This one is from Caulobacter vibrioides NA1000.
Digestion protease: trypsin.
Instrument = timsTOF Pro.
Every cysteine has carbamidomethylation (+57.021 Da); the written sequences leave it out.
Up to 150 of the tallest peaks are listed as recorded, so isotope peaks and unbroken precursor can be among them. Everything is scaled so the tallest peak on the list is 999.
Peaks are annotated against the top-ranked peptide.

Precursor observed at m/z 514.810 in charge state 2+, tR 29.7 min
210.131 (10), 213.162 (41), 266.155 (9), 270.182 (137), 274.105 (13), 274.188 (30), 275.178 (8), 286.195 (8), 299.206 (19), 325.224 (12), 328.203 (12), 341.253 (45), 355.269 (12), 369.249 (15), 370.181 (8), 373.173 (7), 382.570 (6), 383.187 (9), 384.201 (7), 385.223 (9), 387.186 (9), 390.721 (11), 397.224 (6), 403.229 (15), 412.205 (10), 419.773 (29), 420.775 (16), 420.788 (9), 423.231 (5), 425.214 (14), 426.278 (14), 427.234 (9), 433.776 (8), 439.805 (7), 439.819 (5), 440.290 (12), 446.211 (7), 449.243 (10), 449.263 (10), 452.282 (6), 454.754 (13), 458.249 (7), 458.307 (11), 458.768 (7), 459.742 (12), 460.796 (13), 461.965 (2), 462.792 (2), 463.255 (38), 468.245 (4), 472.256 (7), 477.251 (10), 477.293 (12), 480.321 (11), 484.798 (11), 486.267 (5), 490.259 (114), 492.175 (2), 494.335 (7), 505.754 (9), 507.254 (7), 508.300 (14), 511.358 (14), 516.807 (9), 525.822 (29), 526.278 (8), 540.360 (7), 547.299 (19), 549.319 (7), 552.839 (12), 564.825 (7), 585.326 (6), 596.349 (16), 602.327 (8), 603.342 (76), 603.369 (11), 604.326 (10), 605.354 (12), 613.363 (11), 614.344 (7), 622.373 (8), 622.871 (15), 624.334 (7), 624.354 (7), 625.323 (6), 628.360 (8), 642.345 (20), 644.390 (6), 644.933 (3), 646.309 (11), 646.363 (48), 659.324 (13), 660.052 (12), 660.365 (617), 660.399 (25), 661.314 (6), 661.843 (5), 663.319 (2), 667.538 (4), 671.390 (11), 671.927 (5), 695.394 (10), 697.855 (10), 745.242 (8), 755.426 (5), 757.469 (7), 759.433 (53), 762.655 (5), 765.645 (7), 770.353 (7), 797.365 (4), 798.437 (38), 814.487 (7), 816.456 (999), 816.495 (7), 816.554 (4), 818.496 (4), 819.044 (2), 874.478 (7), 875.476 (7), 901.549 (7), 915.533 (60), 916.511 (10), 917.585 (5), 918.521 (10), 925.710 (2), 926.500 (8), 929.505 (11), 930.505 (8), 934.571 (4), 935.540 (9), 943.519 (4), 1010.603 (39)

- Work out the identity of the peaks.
  274.188	y2
403.229	y3
490.259	y4
603.342	y5
660.365	y6
759.433	y7
816.456	y8
915.533	y9
213.162	b2
270.182	b3
369.249	b4
426.278	b5
755.426	b8
385.223	y3-18
472.256	y4-18
585.326	y5-18
642.345	y6-18
798.437	y8-18
449.263	y9-18^2+
341.253	a4
387.186	GLSE internal

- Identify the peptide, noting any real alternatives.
  LVGVGLSEVR, probability 99%